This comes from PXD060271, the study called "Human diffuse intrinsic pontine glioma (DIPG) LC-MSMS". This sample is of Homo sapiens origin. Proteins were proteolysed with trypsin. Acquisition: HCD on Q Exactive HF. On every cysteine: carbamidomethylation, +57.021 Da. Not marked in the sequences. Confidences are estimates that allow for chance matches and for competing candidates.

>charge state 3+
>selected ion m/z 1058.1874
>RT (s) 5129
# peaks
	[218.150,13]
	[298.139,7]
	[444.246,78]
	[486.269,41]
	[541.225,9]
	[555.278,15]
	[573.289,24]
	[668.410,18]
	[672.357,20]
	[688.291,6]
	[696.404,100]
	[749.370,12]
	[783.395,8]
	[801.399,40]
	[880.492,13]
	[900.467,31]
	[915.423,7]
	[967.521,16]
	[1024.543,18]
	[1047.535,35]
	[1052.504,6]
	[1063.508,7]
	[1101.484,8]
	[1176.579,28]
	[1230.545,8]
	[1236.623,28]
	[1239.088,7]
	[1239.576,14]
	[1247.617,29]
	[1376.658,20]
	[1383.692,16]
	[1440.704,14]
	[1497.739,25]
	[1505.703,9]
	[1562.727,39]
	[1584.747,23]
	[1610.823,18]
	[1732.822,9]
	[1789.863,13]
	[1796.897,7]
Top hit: RSLEPLPSSGPDFGGLGEEAEFVEVEPEAK (confident, 99%)
PTMs: none | Chemical formula: C140H214N34O50 | Calculated mass: 3171.5248 Da | Backbone bonds with an ion: 21 of 29 | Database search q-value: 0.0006 | Protein match: Sorting and assembly machinery component 50 homolog (SAMM50, Q9Y512) | Location: 7-36 | Species: Homo sapiens | Neutral mass: 3171.540 Da | Peptide ends: one end was not made by the enzyme | Stretches of unproven order: R1-E4, P5-L6, P7-S8, P11-D12, P27-E28, A29-K30
Peak identities:
218.15,y2+
298.14,int(PEA)
444.25,y4+
486.27,b4+
541.23,int(PSSGPD)
555.28,y5-H2O+
573.29,y5+
668.41,a6+
672.36,y6+
696.40,b6+
749.37,b15++
783.40,y7-H2O+
801.40,y7+
880.49,b8+
900.47,y8+
967.52,b9+
1024.54,b10+
1047.54,y9+
1052.50,precursor-NH3+++
1063.51,b21++
1176.58,y10+
1236.62,b12+
1247.62,y11+
1376.66,y12+
1383.69,b13+
1440.70,b14+
1497.74,b15+
1505.70,y13+
1562.73,y14+
1610.82,b16+
1732.82,y16+
1789.86,y17+
1796.90,b18+